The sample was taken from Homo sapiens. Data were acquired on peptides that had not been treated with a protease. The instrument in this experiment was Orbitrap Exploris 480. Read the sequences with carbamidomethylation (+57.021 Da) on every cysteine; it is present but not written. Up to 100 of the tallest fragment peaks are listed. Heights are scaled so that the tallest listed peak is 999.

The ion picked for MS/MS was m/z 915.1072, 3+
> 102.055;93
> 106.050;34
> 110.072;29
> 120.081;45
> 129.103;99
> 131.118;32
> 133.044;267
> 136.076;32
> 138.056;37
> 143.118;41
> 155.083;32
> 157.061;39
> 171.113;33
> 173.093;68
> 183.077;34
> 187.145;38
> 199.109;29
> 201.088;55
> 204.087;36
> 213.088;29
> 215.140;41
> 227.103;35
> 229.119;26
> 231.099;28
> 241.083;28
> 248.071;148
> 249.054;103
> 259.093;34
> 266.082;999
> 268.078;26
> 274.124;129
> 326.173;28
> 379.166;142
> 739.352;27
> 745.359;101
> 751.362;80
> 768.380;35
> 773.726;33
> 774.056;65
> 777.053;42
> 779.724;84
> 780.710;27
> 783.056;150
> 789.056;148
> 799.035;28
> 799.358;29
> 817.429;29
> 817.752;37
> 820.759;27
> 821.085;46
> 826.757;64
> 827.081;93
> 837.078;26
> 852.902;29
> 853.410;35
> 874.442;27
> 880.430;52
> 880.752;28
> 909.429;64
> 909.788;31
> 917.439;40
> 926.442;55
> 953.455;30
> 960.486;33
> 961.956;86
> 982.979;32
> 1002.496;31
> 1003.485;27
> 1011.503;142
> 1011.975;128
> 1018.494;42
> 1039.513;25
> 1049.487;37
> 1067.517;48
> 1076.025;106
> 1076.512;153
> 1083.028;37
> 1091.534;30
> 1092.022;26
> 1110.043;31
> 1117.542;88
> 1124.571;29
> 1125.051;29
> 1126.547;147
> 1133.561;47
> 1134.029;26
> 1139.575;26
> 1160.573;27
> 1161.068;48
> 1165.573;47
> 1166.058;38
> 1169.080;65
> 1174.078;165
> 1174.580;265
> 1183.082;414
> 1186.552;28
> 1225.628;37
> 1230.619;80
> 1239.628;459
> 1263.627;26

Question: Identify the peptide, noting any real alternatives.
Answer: EASNCFAIRHFENKFAVETLICS, confident

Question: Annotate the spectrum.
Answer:
266.08	y2
1239.63	b21++
1183.08	b20++
133.04	imm(C(cam))
1174.58	b20-NH3++
1174.08	b20-H2O++
248.07	y2-H2O
1126.55	b19++
379.17	y3
1011.50	b17++
274.12	int. IC
1076.03	b18++
102.06	a1
1117.54	b19-H2O++
961.96	b16++
1230.62	b21-H2O++
173.09	a2
909.43	parent-NH3+++
201.09	b2
926.44	b15++
120.08	imm(F)
143.12	int. AV-CO
215.14	int. TL
917.44	b15-H2O++
187.15	int. TL-CO
1049.49	b9
853.41	b14++ 13C
106.05	y1
183.08	b2-H2O
171.11	int. AV
1002.50	b17-H2O++
953.46	b16-NH3++
852.90	b14++
110.07	imm(H)
213.09	int. ET-H2O
231.10	int. ET
1186.55	b10
874.44	y8-H2O
229.12	int. VE
1263.63	y11-H2O
1039.51	y9

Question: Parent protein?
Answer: Integral membrane protein 2B (ITM2B, Q9Y287), residues 244 to 266.